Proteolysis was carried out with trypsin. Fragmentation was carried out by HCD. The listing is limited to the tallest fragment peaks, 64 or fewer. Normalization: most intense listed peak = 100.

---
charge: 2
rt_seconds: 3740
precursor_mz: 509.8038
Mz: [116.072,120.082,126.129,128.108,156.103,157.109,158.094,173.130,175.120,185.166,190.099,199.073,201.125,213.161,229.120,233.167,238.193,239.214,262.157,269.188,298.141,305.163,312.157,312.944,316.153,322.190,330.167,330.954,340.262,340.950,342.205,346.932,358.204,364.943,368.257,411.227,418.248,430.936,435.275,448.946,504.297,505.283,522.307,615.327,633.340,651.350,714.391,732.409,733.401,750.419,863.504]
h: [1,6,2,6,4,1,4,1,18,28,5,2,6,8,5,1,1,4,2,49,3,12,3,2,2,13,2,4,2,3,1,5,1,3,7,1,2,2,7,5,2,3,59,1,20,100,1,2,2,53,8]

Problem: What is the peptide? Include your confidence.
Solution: (ac)-LLVESLFR
Certainty: secure, 99%
Not ruled out: none close

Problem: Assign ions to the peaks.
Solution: 120.082 Imm-F, 128.108 a1, 156.103 b1, 157.109 y1-H2O, 158.094 y1-NH3, 173.130 int SL-CO, 175.120 y1, 185.166 int LV-CO, 201.125 int SL, 213.161 int LV, 229.120 int VE, 269.188 b2, 298.141 int VES-H2O, 305.163 y2-NH3, 312.157 int ESL-H2O, 316.153 int VES, 322.190 y2, 330.167 int ESL, 340.262 a3, 342.205 int LVE, 368.257 b3, 418.248 y3-NH3, 435.275 y3, 504.297 y4-H2O, 505.283 y4-NH3, 522.307 y4, 633.340 y5-H2O, 651.350 y5, 732.409 y6-H2O, 750.419 y6, 863.504 y7

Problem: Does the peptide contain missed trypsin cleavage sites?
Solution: It has none.

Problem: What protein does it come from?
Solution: Follistatin-related protein 4 (FSTL4, Q6MZW2), residues 177 to 184.

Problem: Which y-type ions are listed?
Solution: y1, y2, y3, y4, y5, y6 and y7.

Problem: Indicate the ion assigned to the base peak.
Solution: It is y5 at m/z 651.350: the last 5 residues (ESLFR), charge 1+.